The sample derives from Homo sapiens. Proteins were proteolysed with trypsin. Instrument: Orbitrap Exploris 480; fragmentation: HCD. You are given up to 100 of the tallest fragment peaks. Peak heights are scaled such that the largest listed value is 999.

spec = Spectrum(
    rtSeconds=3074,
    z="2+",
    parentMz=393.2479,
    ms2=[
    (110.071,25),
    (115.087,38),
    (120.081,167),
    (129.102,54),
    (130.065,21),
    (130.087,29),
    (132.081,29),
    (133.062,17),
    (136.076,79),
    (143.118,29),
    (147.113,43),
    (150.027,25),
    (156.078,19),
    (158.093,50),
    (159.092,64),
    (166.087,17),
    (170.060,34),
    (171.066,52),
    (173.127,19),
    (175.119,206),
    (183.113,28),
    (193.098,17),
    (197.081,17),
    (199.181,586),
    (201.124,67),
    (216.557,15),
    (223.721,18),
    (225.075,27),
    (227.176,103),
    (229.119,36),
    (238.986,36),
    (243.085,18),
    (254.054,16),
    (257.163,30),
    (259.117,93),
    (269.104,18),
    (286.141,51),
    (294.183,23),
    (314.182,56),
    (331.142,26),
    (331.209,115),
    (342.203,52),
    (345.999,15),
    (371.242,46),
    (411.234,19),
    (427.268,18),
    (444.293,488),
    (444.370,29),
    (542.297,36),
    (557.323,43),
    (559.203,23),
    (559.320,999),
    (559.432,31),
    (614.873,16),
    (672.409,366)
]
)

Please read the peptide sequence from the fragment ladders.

The precursor m/z of 393.2479 at charge 2+ translates to a neutral mass of 784.481 Da.

We read the y series from the C-terminus, starting from water plus a proton (19.018):
y1 175.119: +156.101 = R
y ion 331.209: +156.090 = a gap consistent with R, or G + V
y ion 444.293: +113.084 = L/I
y ion 559.320: +115.027 = D
y ion 672.409: +113.089 = L/I
MH+ - last y ion: 113.08 = L/I

Stepping through the b ions from the N-terminus, beginning from a proton (1.007):
b2 227.176: +226.169 = possibly L/I + L/I
b3 342.203: +115.027 = D

These steps get as far as LLDL{156.090}R, leaving the gaps open. Read L as L or I.

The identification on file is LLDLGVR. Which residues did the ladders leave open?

Gap 156.090 -> GV (156.090)
The peptide's calculated mass is 784.481 Da.

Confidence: 99%
Assigned peaks:
158.09  y1-NH3
175.12  y1
199.18  a2
201.12  int(LD-CO)
227.18  b2
229.12  int(LD)
257.16  y2-NH3
286.14  int(DLG)
314.18  y3-NH3
331.21  y3
342.20  b3
427.27  y4-NH3
444.29  y4
542.30  y5-NH3
559.32  y5
672.41  y6